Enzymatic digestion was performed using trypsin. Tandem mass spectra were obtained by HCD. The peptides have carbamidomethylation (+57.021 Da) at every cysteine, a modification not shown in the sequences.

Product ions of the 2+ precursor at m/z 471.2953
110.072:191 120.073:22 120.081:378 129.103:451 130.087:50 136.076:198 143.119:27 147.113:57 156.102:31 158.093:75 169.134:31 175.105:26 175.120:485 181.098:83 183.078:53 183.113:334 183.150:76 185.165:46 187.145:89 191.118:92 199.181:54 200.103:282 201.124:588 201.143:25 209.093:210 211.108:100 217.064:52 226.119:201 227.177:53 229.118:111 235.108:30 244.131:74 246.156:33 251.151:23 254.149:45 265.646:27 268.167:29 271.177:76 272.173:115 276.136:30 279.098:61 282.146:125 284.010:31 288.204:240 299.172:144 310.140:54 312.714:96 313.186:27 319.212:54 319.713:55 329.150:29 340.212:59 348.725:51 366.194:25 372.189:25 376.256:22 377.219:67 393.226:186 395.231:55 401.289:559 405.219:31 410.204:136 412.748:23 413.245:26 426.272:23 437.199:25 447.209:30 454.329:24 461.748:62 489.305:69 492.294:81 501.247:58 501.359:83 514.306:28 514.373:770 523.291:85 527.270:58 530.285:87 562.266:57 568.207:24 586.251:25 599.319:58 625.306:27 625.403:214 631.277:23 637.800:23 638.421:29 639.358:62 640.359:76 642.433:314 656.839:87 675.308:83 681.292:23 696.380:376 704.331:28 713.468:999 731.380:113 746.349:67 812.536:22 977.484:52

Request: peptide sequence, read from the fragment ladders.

At charge 2+, a precursor m/z of 471.2953 gives a neutral mass of 940.576 Da.

The y ladder begins at 19.018 (water plus a proton) and is read from the C-terminus:
y1 175.120: +156.102 = R
y2 288.204: +113.084 = L/I
y3 401.289: +113.085 = L/I
y4 514.373: +113.084 = L/I
y5 642.433: +128.060 = Q
y6 713.468: +71.035 = A
y7 812.536: +99.068 = V
From the end of the y ladder to the whole peptide (MH+): 129.05 = E

Assigned peptide EVAQILIR, theoretical mass 940.571 Da. Note that the steps do not separate L from I.

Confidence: 0.99
Labelled peaks: 713.468 = y6 | 514.373 = y4 | 201.124 = a2 | 401.289 = y3 | 175.120 = y1 | 642.433 = y5 | 200.103 = internal AQ | 288.204 = y2 | 625.403 = y5-NH3 | 299.172 = internal VAQ | 410.204 = b4-H2O | 282.146 = b3-H2O | 229.118 = b2 | 211.108 = b2-H2O | 523.291 = b5-H2O | 271.177 = y2-NH3 | 158.093 = y1-NH3 | 199.181 = internal IL-CO | 227.177 = internal IL | 348.725 = y6-NH3++ | 313.186 = internal AQI | 426.272 = internal AQIL | 812.536 = y7